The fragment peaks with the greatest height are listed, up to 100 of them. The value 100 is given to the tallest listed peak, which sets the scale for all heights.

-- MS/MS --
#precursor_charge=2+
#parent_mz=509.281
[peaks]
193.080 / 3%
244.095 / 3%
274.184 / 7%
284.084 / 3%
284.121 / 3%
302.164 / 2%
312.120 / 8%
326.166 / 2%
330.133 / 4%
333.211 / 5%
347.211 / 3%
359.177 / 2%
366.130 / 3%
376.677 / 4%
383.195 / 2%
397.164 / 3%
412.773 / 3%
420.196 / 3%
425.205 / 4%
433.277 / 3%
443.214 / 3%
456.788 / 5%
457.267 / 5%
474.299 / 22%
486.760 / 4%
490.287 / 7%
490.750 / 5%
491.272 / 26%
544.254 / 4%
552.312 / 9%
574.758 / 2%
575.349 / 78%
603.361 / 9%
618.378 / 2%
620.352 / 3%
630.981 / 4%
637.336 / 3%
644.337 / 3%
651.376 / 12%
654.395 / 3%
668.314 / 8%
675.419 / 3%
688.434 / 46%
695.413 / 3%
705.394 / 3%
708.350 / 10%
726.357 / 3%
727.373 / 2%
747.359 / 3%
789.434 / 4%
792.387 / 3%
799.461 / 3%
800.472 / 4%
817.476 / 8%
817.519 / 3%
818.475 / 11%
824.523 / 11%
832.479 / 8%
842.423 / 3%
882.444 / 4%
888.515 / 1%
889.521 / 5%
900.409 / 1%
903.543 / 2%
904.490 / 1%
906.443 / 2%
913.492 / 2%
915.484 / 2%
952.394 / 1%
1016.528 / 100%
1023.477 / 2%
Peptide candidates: {"EAELTK(lac)VR": "likely"}
Measured neutral mass: 1016.547 Da
Annotation: 274.184 y2, 312.120 b3-18, 330.133 b3, 425.205 b4-18, 443.214 b4, 474.299 y3, 544.254 b5, 575.349 y4, 688.434 y5, 726.357 b6-18, 799.461 y6-18, 817.476 y6, 888.515 y7

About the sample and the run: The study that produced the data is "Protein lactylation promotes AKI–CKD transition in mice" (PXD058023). The sample comes from Mus musculus. Sample conditions: material: kidney. Digestion enzyme: trypsin. For these measurements the instrument was timsTOF Pro. Multiply charged fragments may be listed at their singly charged m/z, since the data were charge-deconvoluted.